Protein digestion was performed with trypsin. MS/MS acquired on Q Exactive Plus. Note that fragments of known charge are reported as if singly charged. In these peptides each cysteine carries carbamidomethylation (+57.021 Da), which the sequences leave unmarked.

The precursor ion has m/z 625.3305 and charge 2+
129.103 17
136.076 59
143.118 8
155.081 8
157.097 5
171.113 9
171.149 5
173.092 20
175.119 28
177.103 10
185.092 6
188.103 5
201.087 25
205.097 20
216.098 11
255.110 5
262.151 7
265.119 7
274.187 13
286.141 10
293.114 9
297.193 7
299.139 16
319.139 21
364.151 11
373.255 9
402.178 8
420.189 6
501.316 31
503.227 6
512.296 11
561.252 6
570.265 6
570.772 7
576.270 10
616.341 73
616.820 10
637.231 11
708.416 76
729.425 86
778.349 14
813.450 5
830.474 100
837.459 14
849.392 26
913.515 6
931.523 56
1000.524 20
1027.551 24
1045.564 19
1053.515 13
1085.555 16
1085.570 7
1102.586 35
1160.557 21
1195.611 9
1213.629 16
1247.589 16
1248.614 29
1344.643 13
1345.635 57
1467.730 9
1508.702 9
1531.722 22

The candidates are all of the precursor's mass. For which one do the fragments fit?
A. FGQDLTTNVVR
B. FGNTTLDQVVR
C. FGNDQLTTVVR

B, sequence FGNTTLDQVVR.

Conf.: confident
Fragment assignments:
* 175.12 = y1
* 274.19 = y2
* 373.26 = y3
* 501.32 = y4
* 616.34 = y5
* 729.43 = y6
* 830.47 = y7
* 931.52 = y8
* 1045.56 = y9
* 1102.59 = y10
* 205.10 = b2
* 319.14 = b3
* 420.19 = b4
* 813.45 = y7-NH3
* 913.52 = y8-H2O
* 1027.55 = y9-H2O
* 1085.56 = y10-NH3
* 402.18 = b4-H2O
* 503.23 = b5-H2O
* 177.10 = a2
* 616.82 = p-NH3++
* 188.10 = internal-NT-CO
* 216.10 = internal-NT